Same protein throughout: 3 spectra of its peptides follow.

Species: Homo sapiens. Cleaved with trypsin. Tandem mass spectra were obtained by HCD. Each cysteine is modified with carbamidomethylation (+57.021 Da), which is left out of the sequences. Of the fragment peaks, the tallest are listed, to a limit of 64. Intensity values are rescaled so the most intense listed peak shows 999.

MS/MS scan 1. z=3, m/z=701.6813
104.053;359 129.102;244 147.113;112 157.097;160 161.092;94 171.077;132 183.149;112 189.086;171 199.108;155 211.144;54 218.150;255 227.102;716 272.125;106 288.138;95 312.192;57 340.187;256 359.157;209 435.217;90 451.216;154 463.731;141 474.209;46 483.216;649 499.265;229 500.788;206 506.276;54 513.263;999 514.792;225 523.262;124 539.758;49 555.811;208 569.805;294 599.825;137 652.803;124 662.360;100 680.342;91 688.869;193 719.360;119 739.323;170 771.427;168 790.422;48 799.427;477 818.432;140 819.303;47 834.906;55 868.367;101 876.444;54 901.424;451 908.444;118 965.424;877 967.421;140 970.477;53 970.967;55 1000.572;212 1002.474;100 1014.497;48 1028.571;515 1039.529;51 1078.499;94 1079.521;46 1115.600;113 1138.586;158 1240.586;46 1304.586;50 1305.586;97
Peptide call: VGMFKVHPEIPESM[Oxidation]SAEAK - 99%
Peaks accounted for:
| m/z | ion |
|---|---|
| 147.113 | y1+ |
| 218.150 | y2+ |
| 739.323 | y7+ |
| 868.367 | y8+ |
| 965.424 | y9+ |
| 483.216 | y9++ |
| 1078.499 | y10+ |
| 539.758 | y10++ |
| 1304.586 | y12+ |
| 652.803 | y12++ |
| 834.906 | y15++ |
| 908.444 | y16++ |
| 1002.474 | y18++ |
| 157.097 | b2+ |
| 288.138 | b3+ |
| 662.360 | b6+ |
| 799.427 | b7+ |
| 513.263 | b9++ |
| 1138.586 | b10+ |
| 569.805 | b10++ |
| 901.424 | y9-CH4SO+ |
| 451.216 | y9-CH4SO++ |
| 474.209 | y9-H2O++ |
| 876.444 | y16-CH4SO++ |
| 970.477 | y18-CH4SO++ |
| 129.102 | a2+ |
| 771.427 | a7+ |
| 680.342 | prec-CH4SO+++ |
| 183.149 | internal-IP-CO |
| 199.108 | internal-PE-CO |
| 211.144 | internal-IP |
| 227.102 | internal-PE |
| 272.125 | internal-AEA |
| 340.187 | internal-PEI |
| 359.157 | internal-SAEA |
| 506.276 | internal-MFKV |
| 104.053 | immonium M |

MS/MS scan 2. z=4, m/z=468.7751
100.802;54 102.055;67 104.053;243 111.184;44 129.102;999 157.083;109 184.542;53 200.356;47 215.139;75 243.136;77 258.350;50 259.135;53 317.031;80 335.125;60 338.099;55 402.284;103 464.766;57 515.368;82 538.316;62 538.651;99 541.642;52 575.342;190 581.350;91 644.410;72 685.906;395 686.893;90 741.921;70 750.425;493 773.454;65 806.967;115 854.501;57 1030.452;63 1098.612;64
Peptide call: MKIETNRLLEELVRK - 99%
Peaks accounted for:
| m/z | ion |
|---|---|
| 402.284 | y3+ |
| 515.368 | y4+ |
| 644.410 | y5+ |
| 773.454 | y6+ |
| 685.906 | y11++ |
| 750.425 | y12++ |
| 806.967 | y13++ |
| 538.316 | y13+++ |
| 129.102 | y1-H2O+ |
| 741.921 | y12-NH3++ |
| 102.055 | immonium E |
| 104.053 | immonium M |
| 538.651 | y13+++ isotope |

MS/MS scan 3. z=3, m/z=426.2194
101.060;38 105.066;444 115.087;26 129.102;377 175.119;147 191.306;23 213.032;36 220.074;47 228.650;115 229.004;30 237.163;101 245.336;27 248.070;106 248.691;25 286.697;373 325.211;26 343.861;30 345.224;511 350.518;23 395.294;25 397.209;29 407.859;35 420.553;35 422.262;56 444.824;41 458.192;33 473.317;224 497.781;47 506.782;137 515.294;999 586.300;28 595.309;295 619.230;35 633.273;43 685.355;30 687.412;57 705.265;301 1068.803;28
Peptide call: SCGERDVKGIR - 99%
Peaks accounted for:
| m/z | ion |
|---|---|
| 175.119 | y1+ |
| 345.224 | y3+ |
| 473.317 | y4+ |
| 237.163 | y4++ |
| 286.697 | y5++ |
| 687.412 | y6+ |
| 422.262 | y7++ |
| 515.294 | y9++ |
| 595.309 | y10++ |
| 397.209 | y10+++ |
| 248.070 | b2+ |
| 705.265 | b6+ |
| 228.650 | y4-NH3++ |
| 506.782 | y9-NH3++ |
| 586.300 | y10-H2O++ |
| 220.074 | a2+ |

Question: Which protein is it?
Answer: Mitogen-activated protein kinase kinase kinase 5 (MAP3K5, Q99683).

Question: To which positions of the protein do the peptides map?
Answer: VGMFKVHPEIPESMSAEAK (894-912), SCGERDVKGIR (1004-1014), MKIETNRLLEELVRK (1248-1262).

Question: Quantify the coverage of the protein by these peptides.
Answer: They cover 3% of the protein, 45 of its 1374 residues.